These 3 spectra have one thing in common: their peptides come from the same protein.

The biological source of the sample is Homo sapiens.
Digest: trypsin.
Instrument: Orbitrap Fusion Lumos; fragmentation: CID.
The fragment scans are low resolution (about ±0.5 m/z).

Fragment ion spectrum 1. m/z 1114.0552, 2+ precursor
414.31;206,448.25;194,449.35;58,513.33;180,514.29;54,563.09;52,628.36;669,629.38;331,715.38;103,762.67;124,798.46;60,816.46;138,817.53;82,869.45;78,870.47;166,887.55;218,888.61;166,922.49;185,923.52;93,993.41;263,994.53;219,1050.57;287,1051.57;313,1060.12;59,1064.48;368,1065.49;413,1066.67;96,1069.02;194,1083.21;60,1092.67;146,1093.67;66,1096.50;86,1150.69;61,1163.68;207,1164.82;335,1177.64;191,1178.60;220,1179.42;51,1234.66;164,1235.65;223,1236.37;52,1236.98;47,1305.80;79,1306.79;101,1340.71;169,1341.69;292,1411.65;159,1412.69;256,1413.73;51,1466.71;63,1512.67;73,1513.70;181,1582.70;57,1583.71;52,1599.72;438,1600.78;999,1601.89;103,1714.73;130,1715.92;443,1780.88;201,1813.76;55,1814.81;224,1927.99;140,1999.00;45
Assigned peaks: 448.25: y3, 922.49: y7, 993.41: y8, 1064.48: y9, 1177.64: y10, 1340.71: y11, 1411.65: y12, 1512.67: y13, 1599.72: y14, 1714.73: y15, 1813.76: y16, 414.31: b2, 513.33: b3, 628.36: b4, 715.38: b5, 816.46: b6, 887.55: b7, 1050.57: b8, 1163.68: b9, 1234.66: b10, 1305.80: b11, 1582.70: y14-NH3, 798.46: b6-H2O, 869.45: b7-H2O, 870.47: b7-NH3, 449.35: y3+i, 514.29: b3+i, 629.38: b4+i, 817.53: b6+i, 923.52: y7+i, 1583.71: y14-NH3+i
Top candidate: [TMT6plex]-ALVDSTAYLAAC[Carbamidomethyl]AQDLC[Carbamidomethyl]R
Assignment confidence: near certain

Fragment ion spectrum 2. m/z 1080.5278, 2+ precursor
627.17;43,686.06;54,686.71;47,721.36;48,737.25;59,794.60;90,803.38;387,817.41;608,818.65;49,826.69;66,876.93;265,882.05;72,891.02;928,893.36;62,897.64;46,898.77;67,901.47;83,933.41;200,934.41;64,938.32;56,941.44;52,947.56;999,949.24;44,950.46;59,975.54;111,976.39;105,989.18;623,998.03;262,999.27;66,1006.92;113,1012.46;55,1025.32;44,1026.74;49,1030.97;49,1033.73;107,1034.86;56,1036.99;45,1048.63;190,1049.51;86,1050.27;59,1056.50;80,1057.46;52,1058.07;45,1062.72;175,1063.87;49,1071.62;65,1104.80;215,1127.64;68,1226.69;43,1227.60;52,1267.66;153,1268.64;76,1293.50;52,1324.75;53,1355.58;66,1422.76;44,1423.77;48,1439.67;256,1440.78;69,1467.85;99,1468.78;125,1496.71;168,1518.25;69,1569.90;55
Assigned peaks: 721.36: y6, 893.36: y8, 1056.50: y9, 1127.64: y10, 1226.69: y11, 1033.73: b7, 1267.66: b9, 1324.75: b10, 1439.67: b11, 1496.71: b12, 817.41: b13²⁺, 891.02: b14²⁺, 947.56: b15²⁺, 998.03: b16²⁺, 989.18: b16-H2O²⁺, 1071.62: precursor-H2O²⁺, 1034.86: b7+i, 1057.46: y9+i, 1268.64: b9+i, 1440.78: b11+i
Top candidate: [TMT6plex]-LC[Carbamidomethyl]LGTC[Carbamidomethyl]VAYGDGHFITF
Assignment confidence: near certain

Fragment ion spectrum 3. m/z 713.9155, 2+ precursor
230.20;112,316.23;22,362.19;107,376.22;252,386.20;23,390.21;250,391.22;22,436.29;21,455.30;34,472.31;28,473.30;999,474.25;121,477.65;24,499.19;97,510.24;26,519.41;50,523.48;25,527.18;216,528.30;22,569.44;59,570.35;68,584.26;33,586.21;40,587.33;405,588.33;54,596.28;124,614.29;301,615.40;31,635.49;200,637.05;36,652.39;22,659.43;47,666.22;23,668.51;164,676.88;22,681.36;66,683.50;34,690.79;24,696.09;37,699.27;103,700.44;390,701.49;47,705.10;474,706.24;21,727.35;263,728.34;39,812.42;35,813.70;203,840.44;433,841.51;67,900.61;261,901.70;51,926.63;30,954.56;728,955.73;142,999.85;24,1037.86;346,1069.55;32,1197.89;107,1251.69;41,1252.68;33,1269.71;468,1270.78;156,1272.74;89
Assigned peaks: 376.22: y1, 473.30: y2, 587.33: y3, 700.44: y4, 813.70: y5, 900.61: y6, 1037.86: y7, 519.41: y7²⁺, 390.21: b1, 527.18: b2, 614.29: b3, 727.35: b4, 840.44: b5, 954.56: b6, 455.30: y2-H2O, 569.44: y3-H2O, 570.35: y3-NH3, 683.50: y4-NH3, 596.28: b3-H2O, 362.19: a1, 499.19: a2, 586.21: a3, 699.27: a4, 812.42: a5, 705.10: precursor-H2O²⁺, 391.22: b1+i, 474.25: y2+i, 528.30: b2+i, 588.33: y3+i, 615.40: b3+i, 701.49: y4+i, 728.34: b4+i, 841.51: b5+i, 901.70: y6+i, 955.73: b6+i
Top candidate: [TMT6plex]-C[Carbamidomethyl]HSIINPK[TMT6plex]
Assignment confidence: near certain

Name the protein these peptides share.
Mucin-5B (MUC5B, Q9HC84).